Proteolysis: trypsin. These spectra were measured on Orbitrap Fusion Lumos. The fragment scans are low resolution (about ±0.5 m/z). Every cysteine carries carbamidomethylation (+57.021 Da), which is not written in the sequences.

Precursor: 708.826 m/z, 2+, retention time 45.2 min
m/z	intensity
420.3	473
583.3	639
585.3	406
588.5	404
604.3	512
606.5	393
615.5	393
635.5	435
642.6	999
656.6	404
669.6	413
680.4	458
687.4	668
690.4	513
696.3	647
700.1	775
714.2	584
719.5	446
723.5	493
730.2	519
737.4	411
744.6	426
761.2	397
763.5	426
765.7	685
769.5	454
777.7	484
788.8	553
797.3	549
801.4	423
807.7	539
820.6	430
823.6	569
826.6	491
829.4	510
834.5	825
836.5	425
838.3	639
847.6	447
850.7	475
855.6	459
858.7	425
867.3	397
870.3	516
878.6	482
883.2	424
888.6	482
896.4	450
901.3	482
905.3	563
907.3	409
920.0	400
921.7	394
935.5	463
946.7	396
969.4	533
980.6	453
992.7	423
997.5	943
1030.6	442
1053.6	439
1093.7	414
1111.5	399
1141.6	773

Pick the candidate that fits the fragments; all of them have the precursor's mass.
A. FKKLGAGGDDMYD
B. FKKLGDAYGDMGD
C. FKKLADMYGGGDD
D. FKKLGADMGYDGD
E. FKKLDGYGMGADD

Option: C; peptide: FKKLADMYGGGDD.

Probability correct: 99%
Annotated peaks:
ion	m/z
y5	420.3
y6	583.3
y7	714.2
y8	829.4
y11	1141.6
y12++	635.5
b5	588.5
b7	834.5
b8	997.5
parent-H2O++	700.1